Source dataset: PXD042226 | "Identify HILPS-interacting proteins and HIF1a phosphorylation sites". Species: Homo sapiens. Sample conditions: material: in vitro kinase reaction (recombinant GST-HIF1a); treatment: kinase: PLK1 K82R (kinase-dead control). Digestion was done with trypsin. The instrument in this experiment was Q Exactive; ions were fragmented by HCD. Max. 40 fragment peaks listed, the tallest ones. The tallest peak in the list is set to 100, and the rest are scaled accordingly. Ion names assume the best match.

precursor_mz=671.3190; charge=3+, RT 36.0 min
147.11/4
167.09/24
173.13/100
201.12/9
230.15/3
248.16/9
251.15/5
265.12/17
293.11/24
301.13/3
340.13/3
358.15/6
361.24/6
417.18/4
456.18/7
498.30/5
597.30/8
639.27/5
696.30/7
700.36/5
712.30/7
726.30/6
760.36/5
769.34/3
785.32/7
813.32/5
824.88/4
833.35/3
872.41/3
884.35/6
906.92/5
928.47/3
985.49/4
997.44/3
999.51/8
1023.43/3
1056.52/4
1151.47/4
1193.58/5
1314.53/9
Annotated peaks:
m/z 147.11: y1
m/z 173.13: a2
m/z 201.12: b2
m/z 230.15: y2-H2O
m/z 248.16: y2
m/z 251.15: internal HL
m/z 265.12: internal YE-CO
m/z 293.11: internal YE
m/z 301.13: internal YH
m/z 340.13: internal SDH
m/z 361.24: y3
m/z 456.18: internal YEY
m/z 498.30: y4
m/z 597.30: y10++
m/z 700.36: y6
m/z 760.36: y12++
m/z 824.88: y13++
m/z 872.41: y7
m/z 985.49: y8
m/z 1056.52: y9
m/z 1193.58: y10
Ranked matches: {"SIYEYYHALD(+57.02)SDHLTK": 0.50, "SIYEYYH(+57.02)ALDSDHLTK": 0.20}
Observed mass: 2010.935 Da